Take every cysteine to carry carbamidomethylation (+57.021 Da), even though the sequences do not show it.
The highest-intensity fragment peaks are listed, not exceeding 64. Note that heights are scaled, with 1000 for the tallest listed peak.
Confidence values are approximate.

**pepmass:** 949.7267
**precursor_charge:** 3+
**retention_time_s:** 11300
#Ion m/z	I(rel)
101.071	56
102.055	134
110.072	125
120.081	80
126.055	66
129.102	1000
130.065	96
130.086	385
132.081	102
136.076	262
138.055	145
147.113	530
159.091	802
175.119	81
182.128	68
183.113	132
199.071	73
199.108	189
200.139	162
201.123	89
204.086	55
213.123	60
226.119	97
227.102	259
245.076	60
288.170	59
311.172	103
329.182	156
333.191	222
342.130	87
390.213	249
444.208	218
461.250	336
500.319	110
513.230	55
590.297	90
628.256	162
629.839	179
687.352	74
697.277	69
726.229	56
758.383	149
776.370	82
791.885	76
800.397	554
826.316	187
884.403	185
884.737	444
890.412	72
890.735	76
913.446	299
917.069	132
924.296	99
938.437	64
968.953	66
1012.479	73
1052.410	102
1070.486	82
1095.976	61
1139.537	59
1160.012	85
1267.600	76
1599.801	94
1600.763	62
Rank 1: KAEDS(ph)DS(ph)EPEPEDNVRLWEAGWK, 0.99
Molecular formula: C116H173N31O49P2
Calculated mass: 2846.1474 Da
Bonds covered: 14 of 22
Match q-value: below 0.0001
Source protein: 5'-3' exoribonuclease 2 (XRN2, Q9H0D6)
Location: 495-517
Species: Homo sapiens
Residues whose order the peaks leave open: K1-A2, S5-D6, S7-E8, P9-E10, P11-E12, N14-L17
What each peak is: {"y1 +K": 147.113, "y2 +W": 333.191, "y3 +G": 390.213, "y4 +A": 461.250, "y5 +E": 590.297, "y6 +W": 776.370, "y10^2": 629.839, "y11^2 +D": 687.352, "y13 +PE": 1599.801, "y13^2": 800.397, "y15^2 +PE": 913.446, "b2 +KA": 200.139, "b3 +E": 329.182, "b4 +D": 444.208, "b6 +S(ph)D": 726.229, "y1-H2O": 129.102, "y1-NH3": 130.086, "y13-NH3^2": 791.885, "y16-H2O^2": 968.953, "y17-H3PO4^2": 1012.479, "b2-H2O": 182.128, "b2-NH3": 183.113, "b3-H2O": 311.172, "b5-H3PO4": 513.230, "b6-H3PO4": 628.256, "b8-H3PO4": 924.296, "parent-H3PO4^3": 917.069, "int EP-CO": 199.108, "int EP": 227.102, "int ED": 245.076, "int PED": 342.130, "immonium E": 102.055, "immonium W": 159.091}

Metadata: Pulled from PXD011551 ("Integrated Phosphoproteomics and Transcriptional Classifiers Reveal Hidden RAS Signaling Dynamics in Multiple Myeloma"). The specimen is from Homo sapiens. Conditions of this sample: health: multiple myeloma; strain: AMO-1; extract: phosphopeptide enrichment (Fe3+-IMAC). enzyme=trypsin. The instrument was Q Exactive Plus, and the fragmentation method was HCD.